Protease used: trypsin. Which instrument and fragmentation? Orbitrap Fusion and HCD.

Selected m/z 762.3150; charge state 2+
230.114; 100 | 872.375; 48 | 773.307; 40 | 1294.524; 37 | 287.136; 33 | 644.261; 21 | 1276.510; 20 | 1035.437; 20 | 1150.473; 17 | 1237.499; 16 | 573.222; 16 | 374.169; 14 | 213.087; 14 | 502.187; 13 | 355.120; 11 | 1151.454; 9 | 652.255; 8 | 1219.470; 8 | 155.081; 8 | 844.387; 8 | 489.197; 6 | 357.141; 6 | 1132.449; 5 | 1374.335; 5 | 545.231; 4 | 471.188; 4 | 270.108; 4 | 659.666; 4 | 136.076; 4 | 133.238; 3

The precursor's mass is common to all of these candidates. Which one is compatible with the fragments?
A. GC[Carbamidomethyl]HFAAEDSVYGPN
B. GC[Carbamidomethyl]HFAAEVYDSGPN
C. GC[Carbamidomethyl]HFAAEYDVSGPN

Chosen: B (GC[Carbamidomethyl]HFAAEVYDSGPN). Series b and y, matched ions: 9 for A, 15 for B and 11 for C.

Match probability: 99%
Fragment annotation: 230.114 is y2, 872.375 is b8, 773.307 is b7, 1294.524 is b12, 287.136 is y3, 644.261 is b6, 1276.510 is b12-H2O, 1035.437 is b9, 1150.473 is b10, 1237.499 is b11, 573.222 is b5, 374.169 is y4, 213.087 is y2-NH3, 502.187 is b4, 355.120 is b3, 652.255 is y6, 155.081 is internal-GP, 489.197 is y5, 357.141 is y4-NH3, 1132.449 is b10-H2O, 545.231 is a5, 471.188 is y5-H2O, 270.108 is y3-NH3, 136.076 is Y immonium